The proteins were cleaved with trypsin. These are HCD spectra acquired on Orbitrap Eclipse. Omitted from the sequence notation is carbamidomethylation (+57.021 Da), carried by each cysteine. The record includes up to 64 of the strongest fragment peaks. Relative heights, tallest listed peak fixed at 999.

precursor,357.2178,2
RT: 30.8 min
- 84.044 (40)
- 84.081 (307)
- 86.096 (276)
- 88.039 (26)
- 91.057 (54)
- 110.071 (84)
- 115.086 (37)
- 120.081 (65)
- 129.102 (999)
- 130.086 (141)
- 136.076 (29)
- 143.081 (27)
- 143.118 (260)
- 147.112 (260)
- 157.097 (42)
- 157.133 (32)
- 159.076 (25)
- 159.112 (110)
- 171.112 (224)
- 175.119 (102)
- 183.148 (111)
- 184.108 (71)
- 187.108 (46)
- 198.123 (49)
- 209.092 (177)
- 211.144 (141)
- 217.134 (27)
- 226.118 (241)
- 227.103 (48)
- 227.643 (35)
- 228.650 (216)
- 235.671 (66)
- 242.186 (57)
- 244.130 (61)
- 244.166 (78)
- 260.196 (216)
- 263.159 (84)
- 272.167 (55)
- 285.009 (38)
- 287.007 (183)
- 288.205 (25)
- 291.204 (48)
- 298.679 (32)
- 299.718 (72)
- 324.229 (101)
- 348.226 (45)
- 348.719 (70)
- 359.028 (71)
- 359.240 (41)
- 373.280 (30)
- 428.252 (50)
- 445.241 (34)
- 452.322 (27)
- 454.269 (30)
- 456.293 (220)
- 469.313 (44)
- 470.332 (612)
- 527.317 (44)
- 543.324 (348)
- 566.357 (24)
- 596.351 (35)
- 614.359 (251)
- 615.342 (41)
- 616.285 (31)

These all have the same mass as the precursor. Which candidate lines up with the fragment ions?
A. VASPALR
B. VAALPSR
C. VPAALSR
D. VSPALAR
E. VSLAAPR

A fits best.

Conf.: secure
Assignments: 86.10 -> immonium L/I, 143.12 -> a2, 171.11 -> b2, 175.12 -> y1, 228.65 -> y4^2, 263.16 -> y5-H2O^2, 272.17 -> y5^2, 288.21 -> y2, 298.68 -> y6-H2O^2, 359.24 -> y3, 456.29 -> y4, 543.32 -> y5, 596.35 -> y6-H2O, 614.36 -> y6